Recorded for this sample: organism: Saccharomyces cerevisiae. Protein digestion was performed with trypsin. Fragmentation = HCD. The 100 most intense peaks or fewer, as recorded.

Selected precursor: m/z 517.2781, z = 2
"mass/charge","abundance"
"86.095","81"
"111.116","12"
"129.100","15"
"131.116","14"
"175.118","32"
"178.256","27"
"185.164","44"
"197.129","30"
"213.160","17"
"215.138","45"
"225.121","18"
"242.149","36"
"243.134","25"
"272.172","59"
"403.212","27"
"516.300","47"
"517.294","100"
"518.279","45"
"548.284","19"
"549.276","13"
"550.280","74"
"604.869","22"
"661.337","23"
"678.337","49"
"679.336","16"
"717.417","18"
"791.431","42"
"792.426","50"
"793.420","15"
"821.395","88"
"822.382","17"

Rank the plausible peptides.
ELLQFMPR (near certain, 99%)

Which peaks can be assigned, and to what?
86.095 [Imm-L/I] | 175.118 [y(1)] | 215.138 [a(2)] | 225.121 [b(2)-H2O] | 242.149 [int LQ] | 243.134 [b(2)] | 272.172 [y(2)] | 403.212 [y(3)] | 550.280 [y(4)] | 678.337 [y(5)] | 679.336 [y(5) isotope]

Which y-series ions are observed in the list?
y1, y2, y3, y4 and y5.

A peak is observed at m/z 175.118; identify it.
The peak at m/z 175.118 is y(1): the last residue (R), charge 1+.

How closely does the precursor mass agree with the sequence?
Compared with the calculated m/z (517.2786), the error amounts to -1.0 ppm.

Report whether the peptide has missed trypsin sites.
No.